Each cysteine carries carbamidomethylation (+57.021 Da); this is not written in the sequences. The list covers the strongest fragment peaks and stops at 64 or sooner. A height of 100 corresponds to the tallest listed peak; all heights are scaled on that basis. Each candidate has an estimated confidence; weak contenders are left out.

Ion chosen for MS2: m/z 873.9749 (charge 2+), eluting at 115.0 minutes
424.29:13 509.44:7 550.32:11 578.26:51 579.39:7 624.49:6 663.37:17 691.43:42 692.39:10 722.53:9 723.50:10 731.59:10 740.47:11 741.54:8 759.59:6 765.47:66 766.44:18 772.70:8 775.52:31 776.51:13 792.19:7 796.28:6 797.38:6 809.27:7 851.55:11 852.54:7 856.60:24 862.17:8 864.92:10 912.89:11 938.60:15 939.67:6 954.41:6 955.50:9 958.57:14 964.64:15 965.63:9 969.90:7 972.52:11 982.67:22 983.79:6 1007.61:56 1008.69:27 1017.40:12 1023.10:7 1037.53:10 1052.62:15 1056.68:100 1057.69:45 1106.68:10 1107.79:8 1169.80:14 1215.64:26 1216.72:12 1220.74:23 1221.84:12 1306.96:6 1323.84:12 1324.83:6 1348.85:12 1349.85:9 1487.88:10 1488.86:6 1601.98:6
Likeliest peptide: LTALQNVELPMIYNK (confidence 99%)
Chemical formula: C79H131N19O23S; Monoisotopic mass: 1745.9386 Da; Precursor mass error: -1.9 ppm; Bond coverage: 7 of 14; Species: Bacillus subtilis; Observed mass: 1745.935 Da
Peak annotations:
ion	m/z
y3	424.29
b5-H2O	509.44
b6-NH3	624.49
b7-H2O	722.53
b7-NH3	723.50
y12²⁺	731.59
b7	740.47
y6	765.47
y6 M+1	766.44
b8-H2O	851.55
prec-H2O²⁺	864.92
b9-H2O	964.64
b9	982.67
b9 M+1	983.79
y8	1007.61
y8 M+1	1008.69
y9	1106.68
y9 M+1	1107.79
y10	1220.74
y10 M+1	1221.84
b12	1323.84
b12 M+1	1324.83
y11	1348.85
y11 M+1	1349.85

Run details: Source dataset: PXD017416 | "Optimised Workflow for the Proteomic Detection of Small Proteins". The sample derives from Bacillus subtilis subsp. subtilis str. 168. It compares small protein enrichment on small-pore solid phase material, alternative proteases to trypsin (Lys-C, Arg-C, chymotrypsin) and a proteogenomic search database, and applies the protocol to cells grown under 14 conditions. Sample conditions: strain: 168 trp+; material: cells; extract: trypsin digest; method: LTQ Orbitrap Elite, CID. The digesting enzyme was trypsin. How were the ions fragmented? By CID. Fragments were measured at unit resolution, so match them within 0.5 m/z.